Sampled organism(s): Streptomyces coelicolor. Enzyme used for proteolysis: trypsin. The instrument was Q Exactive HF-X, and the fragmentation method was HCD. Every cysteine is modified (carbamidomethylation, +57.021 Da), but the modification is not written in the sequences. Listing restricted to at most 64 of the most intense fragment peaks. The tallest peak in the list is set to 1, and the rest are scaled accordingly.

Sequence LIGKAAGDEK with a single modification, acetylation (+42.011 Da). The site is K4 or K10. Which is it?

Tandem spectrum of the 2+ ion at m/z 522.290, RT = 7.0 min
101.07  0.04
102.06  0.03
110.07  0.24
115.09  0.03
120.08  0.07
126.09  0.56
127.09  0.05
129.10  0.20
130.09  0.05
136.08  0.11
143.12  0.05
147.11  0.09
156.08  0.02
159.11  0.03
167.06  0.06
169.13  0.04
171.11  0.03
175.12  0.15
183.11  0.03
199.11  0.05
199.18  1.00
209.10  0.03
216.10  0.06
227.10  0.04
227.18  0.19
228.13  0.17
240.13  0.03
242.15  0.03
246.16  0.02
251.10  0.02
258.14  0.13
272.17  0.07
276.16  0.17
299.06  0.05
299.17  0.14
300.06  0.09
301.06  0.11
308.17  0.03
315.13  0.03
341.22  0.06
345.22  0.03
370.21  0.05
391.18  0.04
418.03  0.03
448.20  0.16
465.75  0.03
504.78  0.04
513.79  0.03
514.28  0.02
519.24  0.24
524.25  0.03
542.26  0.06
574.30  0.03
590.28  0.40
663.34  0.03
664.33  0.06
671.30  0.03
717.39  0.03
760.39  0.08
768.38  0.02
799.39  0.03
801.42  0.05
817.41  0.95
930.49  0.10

Result: site K4, LIGK[Acetyl]AAGDEK. On the basis of y2 at 276.16, y5 at 519.24 and y6 at 590.28, the site that fits is K4, not K10.

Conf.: very strong
Peak identities: 199.18 -> a2, 817.41 -> y8, 126.09 -> Imm-K(ac)-NH3, 590.28 -> y6, 519.24 -> y5, 129.10 -> y1-H2O, 227.18 -> b2, 276.16 -> y2, 228.13 -> internal-GK[Acetyl], 448.20 -> y4, 299.17 -> internal-GK[Acetyl]A, 258.14 -> y2-H2O, 930.49 -> y9, 147.11 -> y1, 760.39 -> y7, 341.22 -> internal-IGK[Acetyl], 143.12 -> Imm-K(ac), 370.21 -> internal-GK[Acetyl]AA, 130.09 -> y1-NH3, 391.18 -> y3, 799.39 -> y8-H2O, 102.06 -> Imm-E, 315.13 -> internal-AAGD, 465.75 -> y9++, 242.15 -> internal-K[Acetyl]A, 171.11 -> internal-IG